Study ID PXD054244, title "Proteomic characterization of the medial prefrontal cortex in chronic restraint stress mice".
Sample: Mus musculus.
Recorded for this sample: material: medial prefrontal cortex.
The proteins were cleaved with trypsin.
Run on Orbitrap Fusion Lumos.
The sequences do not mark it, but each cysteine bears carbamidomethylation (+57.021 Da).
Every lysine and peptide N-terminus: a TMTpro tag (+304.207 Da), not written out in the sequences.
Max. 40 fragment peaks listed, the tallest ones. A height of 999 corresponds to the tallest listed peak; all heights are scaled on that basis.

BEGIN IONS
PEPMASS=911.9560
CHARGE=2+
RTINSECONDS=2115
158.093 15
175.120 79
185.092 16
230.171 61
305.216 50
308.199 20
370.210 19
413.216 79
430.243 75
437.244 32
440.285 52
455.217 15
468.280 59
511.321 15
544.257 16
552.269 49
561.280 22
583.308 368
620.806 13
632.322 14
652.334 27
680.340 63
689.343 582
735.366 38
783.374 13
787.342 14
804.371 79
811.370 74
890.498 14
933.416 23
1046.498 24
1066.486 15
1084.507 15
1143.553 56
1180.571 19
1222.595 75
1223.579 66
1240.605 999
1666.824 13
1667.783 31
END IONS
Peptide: YDPPLEDGAMPSAR (confident, 99%)
Chemical formula: C73[13C]7H124N18[15N]2O26S | Intensity explained: 88% | Backbone bonds with an ion: 11 of 13 | Measured neutral mass: 1821.897 Da | Residues the ladder does not order: P11-A13
Fragment annotation: y1-NH3 at 158.093 | y1 at 175.120 | int PS at 185.092 | tag ion at 305.216 | int PPL at 308.199 | y4-NH3 at 413.216 | y4 at 430.243 | int PPLE at 437.244 | a1 at 440.285 | int PLED at 455.217 | b1 at 468.280 | y5-NH3 at 544.257 | int PPLED at 552.269 | y5 at 561.280 | b2 at 583.308 | y12²⁺ at 620.806 | y6 at 632.322 | y7 at 689.343 | y8-NH3 at 787.342 | y8 at 804.371 | b5 at 890.498 | y9 at 933.416 | y10 at 1046.498 | y11 at 1143.553 | y12-H2O at 1222.595 | y12-NH3 at 1223.579 | y12 at 1240.605